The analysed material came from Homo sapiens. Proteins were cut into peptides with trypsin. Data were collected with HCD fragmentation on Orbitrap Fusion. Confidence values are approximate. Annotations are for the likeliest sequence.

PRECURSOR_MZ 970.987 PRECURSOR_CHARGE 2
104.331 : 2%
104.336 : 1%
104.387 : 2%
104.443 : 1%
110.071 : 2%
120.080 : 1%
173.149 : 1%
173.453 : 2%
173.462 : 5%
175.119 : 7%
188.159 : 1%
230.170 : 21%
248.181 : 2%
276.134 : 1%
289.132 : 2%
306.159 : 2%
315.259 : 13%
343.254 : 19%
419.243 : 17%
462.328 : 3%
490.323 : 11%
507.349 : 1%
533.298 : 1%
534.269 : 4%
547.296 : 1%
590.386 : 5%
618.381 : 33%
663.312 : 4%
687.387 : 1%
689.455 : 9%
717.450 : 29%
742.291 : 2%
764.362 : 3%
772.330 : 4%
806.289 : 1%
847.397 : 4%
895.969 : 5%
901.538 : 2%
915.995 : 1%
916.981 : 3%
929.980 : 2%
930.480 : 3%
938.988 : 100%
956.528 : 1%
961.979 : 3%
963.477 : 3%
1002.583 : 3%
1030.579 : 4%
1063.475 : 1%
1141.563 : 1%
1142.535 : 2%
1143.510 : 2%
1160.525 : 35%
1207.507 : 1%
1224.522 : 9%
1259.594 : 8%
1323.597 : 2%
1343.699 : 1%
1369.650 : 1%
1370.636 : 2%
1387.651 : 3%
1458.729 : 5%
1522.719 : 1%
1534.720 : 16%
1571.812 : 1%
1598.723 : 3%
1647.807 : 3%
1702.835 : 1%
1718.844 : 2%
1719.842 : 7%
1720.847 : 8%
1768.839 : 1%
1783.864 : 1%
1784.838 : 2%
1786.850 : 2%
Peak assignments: 175.119 y1 +R, 306.159 y2 +M, 419.243 y3 +I, 534.269 y4 +D, 663.312 y5 +E, 764.362 y6 +T, 1224.522 y10, 1323.597 y11 +V, 1598.723 y13 +FQ, 343.254 b1 +[+229.1629]-I, 490.323 b2 +F, 618.381 b3 +Q, 717.450 b4 +V, 901.538 b6 +PS, 1030.579 b7 +E, 1522.719 b11, 289.132 y2-17, 847.397 y7-64, 1063.475 y9-64, 1160.525 y10-64, 1207.507 y10-17, 1259.594 y11-64, 1387.651 y12-64, 1534.720 y13-64, 1343.699 b10-64, 1458.729 b11-64, 1571.812 b12-64, 315.259 a1, 462.328 a2, 590.386 a3, 689.455 a4, 1002.583 a7, 938.988 precursor-64^2, 961.979 precursor-18^2, 120.080 immonium F, 230.170 whole tag
Proposed sequence: [+229.1629]-IFQVPSEM[+15.9949]TEDIMR
Chance of being right: 99%
Alternatives: n/a
Modified residues: a TMT 6/10/11-plex tag on the N-terminus and oxidation on M8; Monoisotopic mass: 1939.9586 Da; Explained intensity: 82%; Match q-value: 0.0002; Protein's organism: Homo sapiens; Observed mass: 1939.959 Da